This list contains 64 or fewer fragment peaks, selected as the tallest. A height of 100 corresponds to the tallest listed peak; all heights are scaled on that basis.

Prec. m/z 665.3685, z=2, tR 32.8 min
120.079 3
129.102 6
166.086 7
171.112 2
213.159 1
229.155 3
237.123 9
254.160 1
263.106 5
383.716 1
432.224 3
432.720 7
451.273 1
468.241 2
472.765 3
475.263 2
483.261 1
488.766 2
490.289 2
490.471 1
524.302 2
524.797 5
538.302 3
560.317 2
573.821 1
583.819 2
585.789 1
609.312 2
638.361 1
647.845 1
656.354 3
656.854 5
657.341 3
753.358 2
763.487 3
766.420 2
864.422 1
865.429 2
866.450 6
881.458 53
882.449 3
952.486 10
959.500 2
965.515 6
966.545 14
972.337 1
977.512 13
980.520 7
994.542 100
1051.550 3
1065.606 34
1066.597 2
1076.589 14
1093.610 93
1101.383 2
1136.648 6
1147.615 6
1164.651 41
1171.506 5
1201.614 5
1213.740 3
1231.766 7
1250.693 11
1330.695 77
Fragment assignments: y1 +F 166.086, y2 +A 237.123, b6^2+ 383.716, b7 +D 881.458, b8 +L 994.542, b9 +V 1093.610, b10 +A 1164.651, b7-NH3 864.422, b7-H2O^2+ 432.224, b7-NH3^2+ 432.720, b8-NH3 977.512, b8-H2O^2+ 488.766, b9-NH3 1076.589, b9-H2O^2+ 538.302, b10-NH3 1147.615, b10-H2O^2+ 573.821, a8 966.545, a10 1136.648, parent-H2O^2+ 656.354, parent-NH3^2+ 656.854, internal VA 171.112, internal LV 213.159, internal PR 254.160, internal PRQQQD 753.358, immonium F 120.079
Likeliest peptide: KPRQQQDLVAF (prob. 99%)
Modifications: none | Formula: C59H96N18O17 | Calculated monoisotopic mass: 1328.7201 Da | Mass error: +1.8 ppm | Intensity explained: 62% | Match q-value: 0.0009 | From protein: Gasdermin-E (GSDME, O60443) | Location: 349-359 | Species: Homo sapiens | Measured neutral mass: 1328.722 Da

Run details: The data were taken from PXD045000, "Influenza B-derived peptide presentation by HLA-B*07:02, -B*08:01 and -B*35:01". Sample from Homo sapiens. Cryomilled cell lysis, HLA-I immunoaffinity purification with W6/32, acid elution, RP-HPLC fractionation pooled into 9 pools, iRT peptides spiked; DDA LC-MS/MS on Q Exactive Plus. Conditions of this sample: strain: C1R.B*07:02; material: B-lymphoblastoid cells; genotype: transfected with HLA-B*07:02; treatment: uninfected; extract: HLA class I peptides immunopurified with W6/32 antibody; fraction: pool 8. Sample preparation did not include digestion with a protease.